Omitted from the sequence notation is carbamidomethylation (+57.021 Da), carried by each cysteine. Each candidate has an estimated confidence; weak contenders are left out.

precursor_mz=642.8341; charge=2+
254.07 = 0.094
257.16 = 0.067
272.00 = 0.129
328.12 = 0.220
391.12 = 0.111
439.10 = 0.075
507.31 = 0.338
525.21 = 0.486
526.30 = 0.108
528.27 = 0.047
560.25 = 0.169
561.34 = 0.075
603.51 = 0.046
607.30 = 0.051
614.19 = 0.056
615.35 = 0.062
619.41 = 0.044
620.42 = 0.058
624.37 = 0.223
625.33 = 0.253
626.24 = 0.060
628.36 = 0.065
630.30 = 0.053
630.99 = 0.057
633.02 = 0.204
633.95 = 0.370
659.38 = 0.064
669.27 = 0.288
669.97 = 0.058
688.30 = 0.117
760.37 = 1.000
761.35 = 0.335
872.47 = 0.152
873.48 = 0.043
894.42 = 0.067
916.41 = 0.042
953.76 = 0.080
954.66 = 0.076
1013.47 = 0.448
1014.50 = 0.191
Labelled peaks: 391.12: y3 +PFK | 760.37: y7 | 916.41: y9 +GV | 1013.47: y10 +P | 507.31: y10^2 | 272.00: b2 +(+27.99)-KD | 525.21: b5 +PGV | 894.42: b9 | 254.07: b2-18 | 633.95: precursor-18^2 | 526.30: b5+i | 761.35: y7+i | 1014.50: y10+i
Leading candidate: (+27.99)-KDPGVPNSAPFK, probability 25%; or something unlisted, probability 75%
Observed mass: 1283.654 Da

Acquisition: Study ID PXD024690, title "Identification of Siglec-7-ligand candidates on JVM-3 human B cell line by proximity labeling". Taxon: Homo sapiens. Sample details: strain: JVM-3; material: cells; treatment: Siglec-7(R124A)-Fc binding-deficient control bait; extract: streptavidin pull-down of proximity-biotinylated proteins. The digesting enzyme was trypsin. The measurements used LTQ Orbitrap Elite as the mass spectrometer and CID for fragmentation. Fragment tolerance: 0.5 m/z.